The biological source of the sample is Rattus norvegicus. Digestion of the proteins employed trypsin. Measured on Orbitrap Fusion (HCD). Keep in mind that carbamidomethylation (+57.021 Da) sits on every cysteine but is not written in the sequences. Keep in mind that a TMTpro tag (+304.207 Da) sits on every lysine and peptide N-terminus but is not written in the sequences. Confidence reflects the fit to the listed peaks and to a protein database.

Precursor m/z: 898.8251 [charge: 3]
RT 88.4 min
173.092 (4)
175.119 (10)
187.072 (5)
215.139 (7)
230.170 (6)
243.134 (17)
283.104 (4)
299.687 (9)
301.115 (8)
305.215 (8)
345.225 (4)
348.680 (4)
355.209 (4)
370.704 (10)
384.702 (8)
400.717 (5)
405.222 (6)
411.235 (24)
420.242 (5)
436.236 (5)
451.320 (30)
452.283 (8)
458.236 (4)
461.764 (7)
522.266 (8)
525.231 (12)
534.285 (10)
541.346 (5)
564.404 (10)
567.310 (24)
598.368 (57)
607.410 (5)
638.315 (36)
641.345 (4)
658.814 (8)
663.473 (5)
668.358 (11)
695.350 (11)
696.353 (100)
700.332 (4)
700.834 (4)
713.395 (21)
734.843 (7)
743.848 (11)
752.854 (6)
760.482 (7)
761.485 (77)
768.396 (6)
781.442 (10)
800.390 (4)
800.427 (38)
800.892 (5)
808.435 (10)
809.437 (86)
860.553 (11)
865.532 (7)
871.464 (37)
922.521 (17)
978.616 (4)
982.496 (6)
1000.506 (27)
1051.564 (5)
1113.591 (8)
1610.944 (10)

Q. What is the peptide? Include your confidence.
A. DNPHFQSGETSIVISDVLK
Match probability: 0.99

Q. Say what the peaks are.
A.
305.22 → whole tag
384.70 → b4^2
420.24 → b1
451.32 → y1
458.24 → b5^2
522.27 → b6^2
534.29 → b2
564.40 → y2
658.81 → b9^2
663.47 → y3
700.33 → b10-H2O^2
700.83 → b10-H2O^2 M+1
743.85 → b11-H2O^2
752.85 → b11^2
760.48 → y4-H2O
768.40 → b4
800.39 → b12-H2O^2
800.89 → b12-H2O^2 M+1
865.53 → y5
978.62 → y6

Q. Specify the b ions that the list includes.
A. b1, b2, b4, b5, b6, b9 and b11.

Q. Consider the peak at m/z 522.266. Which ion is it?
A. The peak at m/z 522.266 is b6^2: the first 6 residues (DNPHFQ), charge 2+.

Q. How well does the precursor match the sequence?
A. Theoretical m/z 898.8247; mass error +0.5 ppm.

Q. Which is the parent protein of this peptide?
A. Tight junction protein ZO-1 (Tjp1, A0A0G2K2P5), residues 43 to 61.